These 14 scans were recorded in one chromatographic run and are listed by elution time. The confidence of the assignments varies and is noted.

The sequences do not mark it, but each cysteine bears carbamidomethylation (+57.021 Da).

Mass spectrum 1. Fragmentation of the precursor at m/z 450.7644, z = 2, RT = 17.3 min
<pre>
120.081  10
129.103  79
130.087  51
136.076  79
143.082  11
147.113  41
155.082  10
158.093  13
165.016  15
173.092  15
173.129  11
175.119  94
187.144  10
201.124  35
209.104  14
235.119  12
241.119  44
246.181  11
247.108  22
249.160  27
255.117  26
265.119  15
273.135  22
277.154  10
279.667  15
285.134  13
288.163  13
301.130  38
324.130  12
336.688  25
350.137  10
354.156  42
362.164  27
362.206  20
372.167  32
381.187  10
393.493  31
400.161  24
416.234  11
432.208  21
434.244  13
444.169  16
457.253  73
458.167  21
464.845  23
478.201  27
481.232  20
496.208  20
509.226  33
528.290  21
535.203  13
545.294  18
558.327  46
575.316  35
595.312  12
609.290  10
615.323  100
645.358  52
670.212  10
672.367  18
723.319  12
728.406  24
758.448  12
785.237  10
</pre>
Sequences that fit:
1. AAISPVGTGK, moderate
Fragment assignments:
147.113  y1+
362.206  y4+
558.327  y6+
279.667  y6++
645.358  y7+
758.448  y8+
143.082  b2+
129.103  y1-H2O+
130.087  y1-NH3+

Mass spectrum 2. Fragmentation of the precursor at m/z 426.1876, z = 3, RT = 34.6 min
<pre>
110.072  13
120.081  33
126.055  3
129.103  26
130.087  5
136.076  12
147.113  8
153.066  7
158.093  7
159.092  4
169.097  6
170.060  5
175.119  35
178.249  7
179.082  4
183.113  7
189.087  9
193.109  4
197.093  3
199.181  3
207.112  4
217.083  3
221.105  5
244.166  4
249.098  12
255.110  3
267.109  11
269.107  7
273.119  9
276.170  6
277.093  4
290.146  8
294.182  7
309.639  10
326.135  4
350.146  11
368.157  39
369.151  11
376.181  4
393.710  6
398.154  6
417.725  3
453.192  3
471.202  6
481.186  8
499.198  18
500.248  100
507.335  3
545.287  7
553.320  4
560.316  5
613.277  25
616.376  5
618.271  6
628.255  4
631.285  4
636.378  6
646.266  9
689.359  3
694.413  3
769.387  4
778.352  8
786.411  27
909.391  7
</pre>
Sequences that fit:
1. TEHMFMQ[Ammonia-loss]VDR, moderate
Fragment assignments:
175.119  y1+
290.146  y2+
500.248  y4+
631.285  y5+
778.352  y6+
909.391  y7+
368.157  b3+
499.198  b4+
646.266  b5+
158.093  y1-NH3+
273.119  y2-NH3+
613.277  y5-H2O+
350.146  b3-H2O+
481.186  b4-H2O+
628.255  b5-H2O+
471.202  a4+
618.271  a5+
249.098  internal EH-H2O
267.109  internal EH
269.107  internal HM
326.135  internal Q[Ammonia-loss]VD
110.072  imm(H)
120.081  imm(F)

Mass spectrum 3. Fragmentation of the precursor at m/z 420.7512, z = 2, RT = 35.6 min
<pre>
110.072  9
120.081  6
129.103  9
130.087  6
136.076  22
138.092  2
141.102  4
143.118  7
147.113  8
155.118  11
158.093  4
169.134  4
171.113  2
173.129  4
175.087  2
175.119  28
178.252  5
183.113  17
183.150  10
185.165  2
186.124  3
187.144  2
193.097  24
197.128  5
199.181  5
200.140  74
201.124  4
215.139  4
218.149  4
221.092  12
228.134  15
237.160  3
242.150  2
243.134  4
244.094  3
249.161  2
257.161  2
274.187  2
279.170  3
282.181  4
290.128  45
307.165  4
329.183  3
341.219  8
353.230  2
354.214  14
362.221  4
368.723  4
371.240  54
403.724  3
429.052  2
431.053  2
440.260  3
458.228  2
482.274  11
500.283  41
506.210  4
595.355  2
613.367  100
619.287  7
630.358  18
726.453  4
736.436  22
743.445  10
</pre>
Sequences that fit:
1. NLLEPVR, very strong
Molecular formula: C37H65N11O11 | Calculated monoisotopic mass: 839.4865 Da | Backbone bonds with an ion: 6 of 6 | Residues whose order the peaks leave open: none
Fragment assignments:
175.119  y1+
274.187  y2+
371.240  y3+
500.283  y4+
613.367  y5+
726.453  y6+
228.134  b2+
341.219  b3+
158.093  y1-NH3+
257.161  y2-NH3+
353.230  y3-H2O+
354.214  y3-NH3+
482.274  y4-H2O+
595.355  y5-H2O+
200.140  a2+
169.134  internal PV-CO
197.128  internal PV
215.139  internal LE-CO
243.134  internal LE

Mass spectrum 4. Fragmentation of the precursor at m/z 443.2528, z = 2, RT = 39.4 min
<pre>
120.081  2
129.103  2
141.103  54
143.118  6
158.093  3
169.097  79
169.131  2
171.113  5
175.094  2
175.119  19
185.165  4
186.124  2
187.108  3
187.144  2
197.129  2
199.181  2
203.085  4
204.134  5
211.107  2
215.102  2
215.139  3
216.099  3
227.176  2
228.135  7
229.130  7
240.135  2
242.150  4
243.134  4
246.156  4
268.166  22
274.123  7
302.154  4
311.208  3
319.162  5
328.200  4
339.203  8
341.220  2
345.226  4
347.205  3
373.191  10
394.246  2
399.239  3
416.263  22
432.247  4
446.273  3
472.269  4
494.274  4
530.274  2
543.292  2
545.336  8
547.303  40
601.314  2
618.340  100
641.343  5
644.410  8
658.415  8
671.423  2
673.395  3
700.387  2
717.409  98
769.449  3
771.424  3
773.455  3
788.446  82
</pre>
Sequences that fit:
1. PAVAMAVAR, very strong
Molecular formula: C38H68N12O10S | Calculated monoisotopic mass: 884.4902 Da | Backbone bonds with an ion: 8 of 8 | Residues whose order the peaks leave open: none
Fragment assignments:
175.119  y1+
246.156  y2+
345.226  y3+
416.263  y4+
547.303  y5+
618.340  y6+
717.409  y7+
788.446  y8+
169.097  b2+
268.166  b3+
339.203  b4+
158.093  y1-NH3+
229.130  y2-NH3+
328.200  y3-NH3+
399.239  y4-NH3+
530.274  y5-NH3+
601.314  y6-NH3+
700.387  y7-NH3+
771.424  y8-NH3+
141.103  a2+
311.208  a4+
143.118  internal AV-CO
171.113  internal AV
203.085  internal AM
242.150  internal AVA
274.123  internal AMA
302.154  internal VAM
373.191  internal AVAM

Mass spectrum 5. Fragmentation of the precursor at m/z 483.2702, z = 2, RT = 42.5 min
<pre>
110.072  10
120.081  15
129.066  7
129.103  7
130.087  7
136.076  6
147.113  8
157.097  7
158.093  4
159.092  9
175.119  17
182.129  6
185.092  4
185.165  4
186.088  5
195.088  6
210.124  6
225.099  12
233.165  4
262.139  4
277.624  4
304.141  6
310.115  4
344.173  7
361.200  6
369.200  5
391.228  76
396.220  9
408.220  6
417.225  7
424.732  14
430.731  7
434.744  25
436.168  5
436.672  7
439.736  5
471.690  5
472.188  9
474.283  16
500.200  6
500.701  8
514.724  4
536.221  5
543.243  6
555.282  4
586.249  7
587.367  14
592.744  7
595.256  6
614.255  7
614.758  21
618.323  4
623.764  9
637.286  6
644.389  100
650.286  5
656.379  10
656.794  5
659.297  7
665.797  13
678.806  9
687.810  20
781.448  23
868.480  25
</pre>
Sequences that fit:
1. PSHGIIWR, very strong
Molecular formula: C45H68N14O10 | Calculated monoisotopic mass: 964.5243 Da | Backbone bonds with an ion: 7 of 7 | Residues whose order the peaks leave open: none
Fragment assignments:
175.119  y1+
361.200  y2+
474.283  y3+
587.367  y4+
644.389  y5+
781.448  y6+
391.228  y6++
868.480  y7+
434.744  y7++
185.092  b2+
158.093  y1-NH3+
344.173  y2-NH3+
304.141  b3-H2O+
157.097  a2+
195.088  internal HG
225.099  internal SH
110.072  imm(H)
159.092  imm(W)

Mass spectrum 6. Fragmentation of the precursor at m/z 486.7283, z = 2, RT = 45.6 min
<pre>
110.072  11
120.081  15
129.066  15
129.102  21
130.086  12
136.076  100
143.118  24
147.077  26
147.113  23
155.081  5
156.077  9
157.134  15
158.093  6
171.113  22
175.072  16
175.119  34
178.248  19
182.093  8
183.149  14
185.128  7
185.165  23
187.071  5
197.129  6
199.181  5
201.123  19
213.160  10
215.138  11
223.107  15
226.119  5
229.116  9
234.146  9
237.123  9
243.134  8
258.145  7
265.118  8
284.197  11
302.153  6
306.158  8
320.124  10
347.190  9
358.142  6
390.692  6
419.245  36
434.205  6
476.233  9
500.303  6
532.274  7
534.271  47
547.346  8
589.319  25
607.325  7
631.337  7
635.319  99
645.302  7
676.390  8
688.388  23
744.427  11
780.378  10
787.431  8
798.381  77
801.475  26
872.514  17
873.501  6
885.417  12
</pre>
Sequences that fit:
1. SSYTDLMR, very strong
Molecular formula: C40H65N11O15S | Calculated monoisotopic mass: 971.4382 Da | Backbone bonds with an ion: 7 of 7 | Residues whose order the peaks leave open: none
Fragment assignments:
175.119  y1+
306.158  y2+
419.245  y3+
534.271  y4+
635.319  y5+
798.381  y6+
885.417  y7+
175.072  b2+
158.093  y1-NH3+
780.378  y6-H2O+
390.692  y6-H2O++
434.205  y7-H2O++
320.124  b3-H2O+
147.077  a2+
237.123  internal YT-CO
265.118  internal YT
136.076  imm(Y)

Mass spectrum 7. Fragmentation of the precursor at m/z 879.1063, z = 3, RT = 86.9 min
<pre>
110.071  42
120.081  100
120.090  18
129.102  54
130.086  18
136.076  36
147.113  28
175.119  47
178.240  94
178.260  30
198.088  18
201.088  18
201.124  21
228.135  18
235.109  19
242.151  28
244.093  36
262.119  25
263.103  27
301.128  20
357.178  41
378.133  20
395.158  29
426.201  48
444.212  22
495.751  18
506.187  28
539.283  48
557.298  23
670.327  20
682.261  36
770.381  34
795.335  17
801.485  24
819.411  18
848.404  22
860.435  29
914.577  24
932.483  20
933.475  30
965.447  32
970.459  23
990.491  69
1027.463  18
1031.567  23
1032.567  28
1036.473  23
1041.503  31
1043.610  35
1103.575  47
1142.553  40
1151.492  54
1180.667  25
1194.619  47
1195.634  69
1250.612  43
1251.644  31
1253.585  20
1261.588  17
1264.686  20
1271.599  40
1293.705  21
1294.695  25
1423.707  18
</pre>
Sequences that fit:
1. KEGYEQIAAIFLETADNEKEHAK isolated at M+1, strong
Molecular formula: C116H180N30O40 | Calculated monoisotopic mass: 2633.2973 Da | Backbone bonds with an ion: 9 of 22 | Residues whose order the peaks leave open: E2-I7, F11-L12, D16-A22
Fragment assignments:
147.113  y1+
970.459  y8+
1041.503  y9+
1142.553  y10+
1271.599  y11+
1253.585  y22++
848.404  b7+
990.491  b9+
495.751  b9++
1103.575  b10+
129.102  y1-H2O+
130.086  y1-NH3+
201.124  y2-NH3+
110.071  imm(H)
120.081  imm(F)
136.076  imm(Y)

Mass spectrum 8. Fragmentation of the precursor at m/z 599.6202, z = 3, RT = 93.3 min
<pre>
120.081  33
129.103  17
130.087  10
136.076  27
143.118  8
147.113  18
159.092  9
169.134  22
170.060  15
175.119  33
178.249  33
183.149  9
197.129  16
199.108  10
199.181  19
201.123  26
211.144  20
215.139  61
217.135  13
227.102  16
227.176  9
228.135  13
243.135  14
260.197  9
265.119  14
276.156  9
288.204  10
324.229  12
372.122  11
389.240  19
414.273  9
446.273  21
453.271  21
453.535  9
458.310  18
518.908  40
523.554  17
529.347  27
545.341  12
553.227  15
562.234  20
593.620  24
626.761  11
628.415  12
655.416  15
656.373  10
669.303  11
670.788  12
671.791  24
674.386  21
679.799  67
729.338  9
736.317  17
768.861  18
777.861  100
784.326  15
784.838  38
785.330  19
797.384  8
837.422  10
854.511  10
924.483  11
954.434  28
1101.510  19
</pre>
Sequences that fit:
1. EIPVPAEYADEVASLR plus a potassium ion in place of a proton (+37.956 Da), site not determined, strong
Fragment assignments:
175.119  y1+
288.204  y2+
446.273  y4+
545.341  y5+
674.386  y6+
679.799  y12++
729.338  y13++
777.861  y14++
243.135  b2+
656.373  y6-H2O+
670.788  y12-H2O++
768.861  y14-H2O++
215.139  a2+
593.620  precursor-H2O+++
136.076  imm(Y)

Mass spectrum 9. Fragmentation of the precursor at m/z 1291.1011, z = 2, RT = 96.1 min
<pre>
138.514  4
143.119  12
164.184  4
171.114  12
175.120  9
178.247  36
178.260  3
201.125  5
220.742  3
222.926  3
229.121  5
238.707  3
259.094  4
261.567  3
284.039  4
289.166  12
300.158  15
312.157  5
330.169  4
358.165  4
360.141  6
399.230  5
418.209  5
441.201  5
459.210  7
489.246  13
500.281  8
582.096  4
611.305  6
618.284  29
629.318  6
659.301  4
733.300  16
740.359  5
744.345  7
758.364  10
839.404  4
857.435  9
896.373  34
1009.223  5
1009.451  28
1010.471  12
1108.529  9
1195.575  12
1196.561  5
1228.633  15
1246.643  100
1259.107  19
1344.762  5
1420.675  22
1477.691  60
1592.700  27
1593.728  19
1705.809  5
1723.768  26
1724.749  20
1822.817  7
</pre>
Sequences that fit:
1. GIEVTEEVMDGPQSVIYDEAENR isolated at M+1, very strong
Molecular formula: C108H170N28O43S | Calculated monoisotopic mass: 2579.1697 Da | Backbone bonds with an ion: 20 of 22 | Residues whose order the peaks leave open: G1-I2, P12-Q13
Fragment assignments:
175.120  y1+
289.166  y2+
418.209  y3+
489.246  y4+
618.284  y5+
733.300  y6+
896.373  y7+
1009.451  y8+
1108.529  y9+
1195.575  y10+
1420.675  y12+
1477.691  y13+
1592.700  y14+
1723.768  y15+
1822.817  y16+
171.114  b2+
300.158  b3+
399.230  b4+
500.281  b5+
629.318  b6+
758.364  b7+
857.435  b8+
1196.561  y21-H2O++
611.305  b6-H2O+
740.359  b7-H2O+
839.404  b8-H2O+
143.119  a2+
201.125  internal VT
229.121  internal EV
259.094  internal EE
312.157  internal EVT-H2O
330.169  internal EVT
358.165  internal EEV
360.141  internal TEE
459.210  internal EVTE

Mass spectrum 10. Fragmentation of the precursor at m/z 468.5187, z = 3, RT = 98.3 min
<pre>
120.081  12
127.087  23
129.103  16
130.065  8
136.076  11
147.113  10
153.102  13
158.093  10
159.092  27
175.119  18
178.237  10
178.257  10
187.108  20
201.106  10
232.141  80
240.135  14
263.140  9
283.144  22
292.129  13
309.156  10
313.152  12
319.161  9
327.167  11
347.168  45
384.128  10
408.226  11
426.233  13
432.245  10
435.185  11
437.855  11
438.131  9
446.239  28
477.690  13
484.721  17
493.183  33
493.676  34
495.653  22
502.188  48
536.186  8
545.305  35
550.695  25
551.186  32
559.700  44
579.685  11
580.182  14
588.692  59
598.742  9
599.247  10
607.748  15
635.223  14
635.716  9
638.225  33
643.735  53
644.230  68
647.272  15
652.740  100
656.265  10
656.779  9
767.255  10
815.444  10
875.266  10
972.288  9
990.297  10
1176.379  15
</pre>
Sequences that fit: unidentified

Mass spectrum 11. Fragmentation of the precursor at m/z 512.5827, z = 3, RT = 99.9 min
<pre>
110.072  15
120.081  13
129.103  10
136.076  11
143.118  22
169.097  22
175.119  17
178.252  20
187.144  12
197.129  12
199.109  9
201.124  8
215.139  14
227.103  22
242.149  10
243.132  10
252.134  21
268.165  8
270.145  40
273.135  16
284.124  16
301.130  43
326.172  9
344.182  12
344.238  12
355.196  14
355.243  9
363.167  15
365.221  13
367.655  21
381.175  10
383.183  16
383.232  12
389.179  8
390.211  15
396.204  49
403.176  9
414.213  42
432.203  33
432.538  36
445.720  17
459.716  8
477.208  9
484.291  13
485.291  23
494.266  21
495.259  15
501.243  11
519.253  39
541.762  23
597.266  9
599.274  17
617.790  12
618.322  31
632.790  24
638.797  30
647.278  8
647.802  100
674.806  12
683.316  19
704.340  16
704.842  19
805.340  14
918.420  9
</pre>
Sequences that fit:
1. GALPDLEALVEQSR plus a calcium ion in place of two protons (+37.947 Da), site not determined, strong
Taxon: Moorella thermoacetica
Fragment assignments:
175.119  y1+
390.211  y3+
519.253  y4+
618.322  y5+
541.762  y9++
599.274  y10++
647.802  y11++
432.203  y11+++
704.340  y12++
242.149  b3+
805.340  b8+
918.420  b9+
501.243  y4-H2O+
638.797  y11-H2O++
326.172  internal LPD
432.538  y11+++ M+1
704.842  y12++ M+1

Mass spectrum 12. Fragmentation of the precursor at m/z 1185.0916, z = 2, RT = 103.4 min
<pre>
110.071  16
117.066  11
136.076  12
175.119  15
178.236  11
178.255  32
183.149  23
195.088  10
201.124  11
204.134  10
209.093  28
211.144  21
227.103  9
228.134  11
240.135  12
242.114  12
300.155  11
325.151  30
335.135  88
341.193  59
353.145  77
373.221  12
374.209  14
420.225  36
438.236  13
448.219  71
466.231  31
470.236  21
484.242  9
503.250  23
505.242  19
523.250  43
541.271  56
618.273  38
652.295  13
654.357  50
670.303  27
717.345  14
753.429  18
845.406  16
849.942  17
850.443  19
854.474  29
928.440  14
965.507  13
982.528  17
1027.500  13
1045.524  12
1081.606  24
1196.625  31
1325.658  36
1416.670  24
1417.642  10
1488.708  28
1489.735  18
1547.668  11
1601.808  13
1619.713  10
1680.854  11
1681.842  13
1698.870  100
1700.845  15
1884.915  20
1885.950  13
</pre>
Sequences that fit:
1. EPGSLGEPLYEDVQTVLAEHGK isolated at M+1, very strong
Molecular formula: C104H162N26O37 | Calculated monoisotopic mass: 2367.1594 Da | Backbone bonds with an ion: 16 of 21 | Taxon: Moorella thermoacetica | Residues whose order the peaks leave open: E1-P2, G3-L5, L17-A18, G21-K22
Fragment assignments:
204.134  y2+
341.193  y3+
470.236  y4+
654.357  y6+
753.429  y7+
854.474  y8+
982.528  y9+
1081.606  y10+
1196.625  y11+
1325.658  y12+
1488.708  y13+
1601.808  y14+
1698.870  y15+
849.942  y15++
1884.915  y17+
227.103  b2+
484.242  b5+
541.271  b6+
670.303  b7+
965.507  y9-NH3+
1680.854  y15-H2O+
1681.842  y15-NH3+
209.093  b2-H2O+
353.145  b4-H2O+
466.231  b5-H2O+
523.250  b6-H2O+
652.295  b7-H2O+
183.149  internal PL-CO
195.088  internal HG
201.124  internal SL
211.144  internal PL
228.134  internal VQ
242.114  internal PGS
300.155  internal LGE
374.209  internal PLY
503.250  internal EPLY
618.273  internal PLYED
717.345  internal PLYEDV
110.071  imm(H)
136.076  imm(Y)
850.443  y15++ M+1

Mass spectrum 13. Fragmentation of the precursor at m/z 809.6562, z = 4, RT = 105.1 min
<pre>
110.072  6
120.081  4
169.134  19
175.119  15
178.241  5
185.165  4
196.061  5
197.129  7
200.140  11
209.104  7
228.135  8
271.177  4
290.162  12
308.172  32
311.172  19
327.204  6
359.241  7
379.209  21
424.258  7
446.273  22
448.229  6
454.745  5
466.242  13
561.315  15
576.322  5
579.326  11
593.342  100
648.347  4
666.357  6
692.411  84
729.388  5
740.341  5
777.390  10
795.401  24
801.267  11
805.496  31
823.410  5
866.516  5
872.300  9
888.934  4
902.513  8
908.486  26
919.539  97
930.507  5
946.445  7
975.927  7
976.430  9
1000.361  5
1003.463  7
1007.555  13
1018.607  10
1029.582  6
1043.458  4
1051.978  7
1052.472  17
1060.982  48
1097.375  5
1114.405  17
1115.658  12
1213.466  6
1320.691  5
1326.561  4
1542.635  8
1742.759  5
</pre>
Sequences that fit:
1. GIHASISELVNQAHMGMDNDPVNLVFSAIR, very strong
Molecular formula: C139H223N41O44S2 | Calculated monoisotopic mass: 3234.5914 Da | Backbone bonds with an ion: 22 of 29 | Residues whose order the peaks leave open: G1-H3, N11-A13, H14-G16, A28-I29
Fragment assignments:
175.119  y1+
359.241  y3+
446.273  y4+
593.342  y5+
692.411  y6+
805.496  y7+
919.539  y8+
1018.607  y9+
1115.658  y10+
308.172  b3+
379.209  b4+
466.242  b5+
579.326  b6+
666.357  b7+
795.401  b8+
908.486  b9+
454.745  b9++
1007.555  b10+
1320.691  b13+
823.410  b16++
888.934  b17++
946.445  b18++
1003.463  b19++
1060.982  b20++
271.177  y2-NH3+
902.513  y8-NH3+
448.229  b5-H2O+
561.315  b6-H2O+
648.347  b7-H2O+
777.390  b8-H2O+
1051.978  b20-H2O++
1052.472  b20-NH3++
169.134  internal PV-CO
197.129  internal PV
200.140  internal NL-CO
209.104  internal HA
228.135  internal NL
311.172  internal PVN
327.204  internal LVN
424.258  internal PVNL
110.072  imm(H)
120.081  imm(F)

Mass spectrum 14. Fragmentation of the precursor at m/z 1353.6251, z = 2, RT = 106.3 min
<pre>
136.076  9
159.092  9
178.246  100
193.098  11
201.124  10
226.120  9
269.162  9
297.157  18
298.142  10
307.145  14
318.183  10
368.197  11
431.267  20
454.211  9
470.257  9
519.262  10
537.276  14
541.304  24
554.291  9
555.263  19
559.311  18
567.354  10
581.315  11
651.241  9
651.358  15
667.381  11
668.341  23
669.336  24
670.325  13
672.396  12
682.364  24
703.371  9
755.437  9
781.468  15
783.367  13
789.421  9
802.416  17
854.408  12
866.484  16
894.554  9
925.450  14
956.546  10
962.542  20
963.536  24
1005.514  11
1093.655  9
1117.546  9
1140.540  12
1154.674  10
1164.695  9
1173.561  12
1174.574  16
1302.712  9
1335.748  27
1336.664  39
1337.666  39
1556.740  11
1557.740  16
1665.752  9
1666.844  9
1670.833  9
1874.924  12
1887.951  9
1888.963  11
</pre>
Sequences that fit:
1. GYTDMTYGFLGYPVSQAADITFCK isolated at M+1, strong
Molecular formula: C123H177N27O38S2 | Calculated monoisotopic mass: 2704.2189 Da | Backbone bonds with an ion: 10 of 23 | Taxon: Moorella thermoacetica | Residues whose order the peaks leave open: G1-L10, G11-Y12, P13-V14, S15-Q16, C23-K24
Fragment assignments:
307.145  y2+
454.211  y3+
555.263  y4+
668.341  y5+
783.367  y6+
854.408  y7+
925.450  y8+
1140.540  y10+
1336.664  y12+
1556.740  y14+
651.241  b6-H2O+
193.098  a2+
318.183  internal GFL
554.291  internal PVSQAA
136.076  imm(Y)
1337.666  y12+ M+1
1557.740  y14+ M+1

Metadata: Source organism: Moorella thermoacetica ATCC 39073. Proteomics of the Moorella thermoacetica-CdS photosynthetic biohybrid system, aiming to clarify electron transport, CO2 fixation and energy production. Proteins extracted with 1% SDS and 8 M urea, sonicated, trypsin digested, C18 spin column cleanup; EASY-nano-LC 1200 coupled to Orbitrap Fusion Lumos, DDA, label-free. Conditions of this sample: strain: ATCC 39073. Proteolytic enzyme: trypsin. How were the spectra acquired? On Orbitrap Fusion Lumos, using HCD.